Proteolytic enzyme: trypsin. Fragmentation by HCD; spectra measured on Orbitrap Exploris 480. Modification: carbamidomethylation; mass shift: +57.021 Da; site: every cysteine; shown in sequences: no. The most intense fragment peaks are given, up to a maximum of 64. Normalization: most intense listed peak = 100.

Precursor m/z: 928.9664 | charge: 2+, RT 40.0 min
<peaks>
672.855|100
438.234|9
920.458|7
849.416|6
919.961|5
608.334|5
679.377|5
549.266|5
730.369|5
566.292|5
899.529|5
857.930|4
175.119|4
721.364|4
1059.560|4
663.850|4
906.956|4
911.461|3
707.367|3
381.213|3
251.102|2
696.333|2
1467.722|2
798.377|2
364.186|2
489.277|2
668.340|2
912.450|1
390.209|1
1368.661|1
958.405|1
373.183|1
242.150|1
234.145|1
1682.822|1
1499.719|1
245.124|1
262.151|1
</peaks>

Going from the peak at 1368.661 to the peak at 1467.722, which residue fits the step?
A residue mass of 99.068, that of valine (V), matches the observed gap of 99.061.

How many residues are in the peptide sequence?
17 amino acid residues.

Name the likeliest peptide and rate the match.
AAPTGN(+0.98)ERCPLTVVQSR (prob. 0.99)

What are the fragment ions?
672.855 [y11(2+)], 920.458 [precursor-NH3(2+)], 849.416 [y15-NH3(2+)], 919.961 [precursor-H2O(2+)], 608.334 [y10(2+)], 730.369 [y12(2+)], 899.529 [y8], 857.930 [y15(2+)], 175.119 [y1], 721.364 [y12-H2O(2+)], 1059.560 [y9], 663.850 [y11-H2O(2+)], 1467.722 [b14], 798.377 [b8], 489.277 [y4], 390.209 [y3], 1368.661 [b13], 958.405 [b9], 373.183 [y3-NH3], 1682.822 [b16], 1499.719 [y13-NH3], 245.124 [y2-NH3], 262.151 [y2]